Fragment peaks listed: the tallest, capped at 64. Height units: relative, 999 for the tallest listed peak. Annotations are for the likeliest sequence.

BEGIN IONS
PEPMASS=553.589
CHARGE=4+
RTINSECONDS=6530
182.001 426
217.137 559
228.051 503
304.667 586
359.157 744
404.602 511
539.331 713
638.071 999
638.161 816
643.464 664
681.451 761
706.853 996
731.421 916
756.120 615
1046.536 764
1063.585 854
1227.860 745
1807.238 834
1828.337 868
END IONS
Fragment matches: y6 731.42; y10-NH3 1046.54; y10 1063.59
Top hit: IKPTALIGVAAIGGAFTEQILK
P(correct): 60%
Alternative assignments: none of these (40%)
Neutral mass: 2210.327 Da

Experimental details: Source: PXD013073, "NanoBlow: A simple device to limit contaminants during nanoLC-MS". Sample from Mus musculus. Sample conditions: material: brain tryptic digest; dose: 100 ng peptide injected. Enzymatic digestion was performed using trypsin. The instrument was Q Exactive, and the fragmentation method was HCD.